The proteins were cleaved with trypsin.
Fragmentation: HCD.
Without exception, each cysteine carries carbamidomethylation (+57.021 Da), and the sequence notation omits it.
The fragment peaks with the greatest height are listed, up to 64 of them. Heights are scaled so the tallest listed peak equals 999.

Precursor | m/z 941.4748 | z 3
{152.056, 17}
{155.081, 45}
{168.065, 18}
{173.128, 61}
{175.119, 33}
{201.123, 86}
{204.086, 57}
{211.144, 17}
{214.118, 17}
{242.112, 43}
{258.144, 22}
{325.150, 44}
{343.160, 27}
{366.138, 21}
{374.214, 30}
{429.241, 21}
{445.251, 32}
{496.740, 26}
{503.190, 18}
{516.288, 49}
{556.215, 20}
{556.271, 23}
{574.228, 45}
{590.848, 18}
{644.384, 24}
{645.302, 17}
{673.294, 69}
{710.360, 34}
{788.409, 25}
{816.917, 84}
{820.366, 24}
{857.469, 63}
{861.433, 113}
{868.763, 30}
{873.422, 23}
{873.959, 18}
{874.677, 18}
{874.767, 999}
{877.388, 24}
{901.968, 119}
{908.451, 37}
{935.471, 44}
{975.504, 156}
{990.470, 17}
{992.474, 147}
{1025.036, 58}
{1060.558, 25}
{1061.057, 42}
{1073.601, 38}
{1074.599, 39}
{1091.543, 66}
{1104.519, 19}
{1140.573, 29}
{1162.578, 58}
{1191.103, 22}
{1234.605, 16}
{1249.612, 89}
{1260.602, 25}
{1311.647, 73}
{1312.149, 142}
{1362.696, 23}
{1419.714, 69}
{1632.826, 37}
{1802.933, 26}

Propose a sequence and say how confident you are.
VTPGSTCAVFGLGGVGLSAVMGCKAAGAAR
Confidence: 0.99
Runners-up: nothing close

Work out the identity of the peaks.
874.767 (y28+++), 975.504 (y21++), 992.474 (y10), 1312.149 (y28++ iso1), 901.968 (y20++), 861.433 (y9), 1249.612 (y13), 201.123 (b2), 816.917 (y18++), 1311.647 (y28++), 1419.714 (y15), 1091.543 (y11), 173.128 (a2), 1162.578 (y12), 1025.036 (y22++), 516.288 (y6), 574.228 (internal-PGSTCA), 155.081 (internal-PG), 935.471 (p-H2O+++), 242.112 (internal-PGS), 1061.057 (y23++ iso1), 1632.826 (y18), 908.451 (y29+++), 710.360 (y15++), 175.119 (y1), 445.251 (y5), 374.214 (y4), 1140.573 (y24++), 343.160 (internal-TPGS), 496.740 (y10++), 1802.933 (y20), 1060.558 (y23++), 788.409 (y17++), 644.384 (y7), 1362.696 (y14), 1191.103 (y25++), 258.144 (internal-GLS), 503.190 (internal-PGSTC), 214.118 (internal-GGV), 1234.605 (y26++)